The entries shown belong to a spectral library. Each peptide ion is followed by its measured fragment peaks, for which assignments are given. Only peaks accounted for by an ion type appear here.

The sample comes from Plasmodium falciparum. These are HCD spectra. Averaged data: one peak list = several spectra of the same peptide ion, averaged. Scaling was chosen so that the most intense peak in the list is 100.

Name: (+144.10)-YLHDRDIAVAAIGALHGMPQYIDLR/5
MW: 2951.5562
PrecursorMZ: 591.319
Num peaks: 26
110.072 27 Imm-H
136.076 93 Imm-Y
145.107 9 whole tag
175.119 26 y1
195.088 12 internal-HG
226.119 10 internal-PQ
271.177 7 y2-NH3
288.204 100 y2
308.172 8 b1
379.209 7 internal-GALH
403.231 29 y3
472.740 34 b6++
516.315 21 y4
529.282 22 b7++
564.800 74 b8++
614.334 47 b9++
621.012 9 b16+++
640.020 31 b17+++
649.854 51 b10++
679.379 29 y5
685.372 41 b11++
770.426 20 b13++
805.943 17 b14++
904.490 15 y7
1092.553 14 y9
1128.590 9 b8
Confidence: near certain

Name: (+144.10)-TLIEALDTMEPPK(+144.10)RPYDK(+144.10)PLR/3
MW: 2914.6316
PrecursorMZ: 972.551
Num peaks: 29
136.075 8 Imm-Y
145.108 17 whole tag
175.119 20 y1
218.162 19 a1
246.157 30 b1
359.242 41 b2
385.256 8 y3
444.331 17 a3
472.325 28 b3
573.374 4 a4
601.369 37 b4
640.428 6 y4-NH3
657.454 100 y4
672.406 29 b5
785.491 6 b6
819.492 16 y11-NH3++
828.004 70 y11++
900.517 10 b7
966.549 9 precursor-H2O+++
1000.060 4 y14-NH3++
1001.563 4 b8
1008.570 24 y14++
1032.597 7 y7
1066.083 10 y15++
1122.626 9 y16++
1158.144 15 y17++
1222.665 21 y18++
1279.207 10 y19++
1335.750 8 y20++
Confidence: near certain

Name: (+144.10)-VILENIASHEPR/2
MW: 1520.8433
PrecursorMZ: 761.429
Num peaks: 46
110.071 21 Imm-H
145.109 79 whole tag
158.093 6 y1-NH3
175.119 20 y1
199.181 5 internal-IL-CO
216.183 27 a1
225.098 6 internal-SH
227.175 5 internal-IL
244.178 56 b1
254.161 4 y2-H2O
255.145 11 y2-NH3
267.109 6 internal-HE
272.172 100 y2
329.267 6 a2
354.141 6 internal-SHE
357.177 3 internal-LEN
357.262 47 b2
401.214 6 y3
425.178 6 internal-ASHE
442.351 9 a3
470.346 25 b3
538.273 12 y4
571.394 4 a4
599.389 27 b4
625.306 20 y5
625.847 3 b10++
685.437 3 a5
696.343 38 y6
713.432 30 b5
752.423 7 precursor-H2O++
752.915 7 precursor-NH3++
753.417 8 precursor-NH3++ 13C
809.427 17 y7
826.517 12 b6
897.554 7 b7
906.443 5 y8-NH3
923.470 44 y8
966.575 3 b8-H2O
1034.502 5 y9-H2O
1035.490 5 y9-NH3
1052.513 48 y9
1148.572 4 y10-NH3
1165.597 49 y10
1250.685 6 b10
1261.660 4 y11-NH3
1278.682 42 y11
Confidence: near certain

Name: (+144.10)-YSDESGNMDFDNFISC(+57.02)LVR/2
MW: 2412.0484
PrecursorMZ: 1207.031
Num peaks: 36
136.076 11 Imm-Y
145.108 30 whole tag
158.092 4 y1-NH3
175.119 31 y1
274.188 6 y2
280.178 11 a1
308.173 27 b1
361.155 6 internal-ISC(+57.02)
387.272 7 y3
395.205 8 b2
492.221 6 b3-H2O
508.228 5 internal-FISC(+57.02)
510.232 100 b3
530.275 2 y4-NH3
547.302 9 y4
611.281 8 a4
634.335 31 y5
639.276 35 b4
698.312 4 a5
708.297 8 b5-H2O
726.307 12 b5
747.418 13 y6
765.317 5 b6-H2O
783.328 9 b6
869.375 6 a7
894.488 9 y7
897.372 26 b7
991.507 6 y8-NH3
1008.530 50 y8
1028.409 6 b8
1123.556 10 y9
1143.437 12 b9
1198.523 11 precursor-NH3++
1270.623 28 y10
1385.650 10 y11
1516.691 6 y12
Confidence: near certain